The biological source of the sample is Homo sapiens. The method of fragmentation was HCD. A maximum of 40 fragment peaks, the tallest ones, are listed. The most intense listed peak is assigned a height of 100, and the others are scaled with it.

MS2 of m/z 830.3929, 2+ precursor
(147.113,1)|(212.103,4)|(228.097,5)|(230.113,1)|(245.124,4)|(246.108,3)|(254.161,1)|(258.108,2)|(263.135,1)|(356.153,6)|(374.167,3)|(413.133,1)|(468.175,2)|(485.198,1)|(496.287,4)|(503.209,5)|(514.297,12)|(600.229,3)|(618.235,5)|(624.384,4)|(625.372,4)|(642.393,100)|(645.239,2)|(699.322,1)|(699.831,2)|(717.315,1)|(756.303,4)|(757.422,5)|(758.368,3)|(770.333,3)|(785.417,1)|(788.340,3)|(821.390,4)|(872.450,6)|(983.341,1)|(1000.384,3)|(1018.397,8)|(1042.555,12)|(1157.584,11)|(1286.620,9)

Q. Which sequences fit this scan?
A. SGTQEDGLDDPRLEK
Reliability: confident

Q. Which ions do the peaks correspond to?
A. y1 at 147.113, internal TQ-H2O at 212.103, b3-H2O at 228.097, internal TQ at 230.113, b3 at 246.108, internal PR at 254.161, internal QE at 258.108, b4-H2O at 356.153, b4 at 374.167, b5-H2O at 485.198, internal PRLE at 496.287, b5 at 503.209, b6-H2O at 600.229, b6 at 618.235, y5-H2O at 624.384, y5-NH3 at 625.372, y5 at 642.393, y12-NH3++ at 699.322, y6 at 757.422, y13++ at 758.368, b8-H2O at 770.333, b8 at 788.340, prec-H2O++ at 821.390, y7 at 872.450, b10-H2O at 1000.384, b10 at 1018.397, y9 at 1042.555, y10 at 1157.584, y11 at 1286.620

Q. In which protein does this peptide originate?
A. Alpha-2-macroglobulin receptor-associated protein (LRPAP1, P30533), residues 139 to 153.

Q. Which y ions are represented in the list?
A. y1, y5, y6, y7, y9, y10, y11 and y13.